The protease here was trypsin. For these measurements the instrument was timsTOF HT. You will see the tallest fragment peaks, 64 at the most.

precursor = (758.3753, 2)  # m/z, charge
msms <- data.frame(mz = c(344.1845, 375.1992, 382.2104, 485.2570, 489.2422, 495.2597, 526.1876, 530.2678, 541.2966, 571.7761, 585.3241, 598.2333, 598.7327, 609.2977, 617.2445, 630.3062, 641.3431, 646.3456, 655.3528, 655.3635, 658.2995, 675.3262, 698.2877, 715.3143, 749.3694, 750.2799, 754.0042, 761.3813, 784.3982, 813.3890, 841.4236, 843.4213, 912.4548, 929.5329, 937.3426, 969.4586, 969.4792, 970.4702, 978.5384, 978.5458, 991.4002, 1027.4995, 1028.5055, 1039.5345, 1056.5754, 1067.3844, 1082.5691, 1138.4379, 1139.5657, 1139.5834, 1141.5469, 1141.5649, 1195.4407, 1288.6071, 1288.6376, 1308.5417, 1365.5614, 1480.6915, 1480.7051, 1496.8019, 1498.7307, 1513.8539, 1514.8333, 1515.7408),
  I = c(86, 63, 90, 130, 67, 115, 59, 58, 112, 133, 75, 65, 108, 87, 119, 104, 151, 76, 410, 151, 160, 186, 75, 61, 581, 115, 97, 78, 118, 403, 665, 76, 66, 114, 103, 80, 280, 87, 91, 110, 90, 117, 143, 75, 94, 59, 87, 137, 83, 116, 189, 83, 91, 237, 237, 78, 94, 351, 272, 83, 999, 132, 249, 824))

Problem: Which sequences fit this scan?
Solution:
1) QVFNWGEGIFYR (highly likely)
2) QVFNWGEGLFYR (less likely)
Mass alone cannot separate the I and L versions.

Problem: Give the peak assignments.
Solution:
485.2570: y3
655.3528: y5
784.3982: y6
841.4236: y7
1027.4995: y8
1141.5469: y9
1288.6071: y10
375.1992: b3
489.2422: b4
675.3262: b5
658.2995: b5-NH3
715.3143: b6-NH3
749.3694: parent-H2O(2+)
1515.7408: parent
1028.5055: y8 13C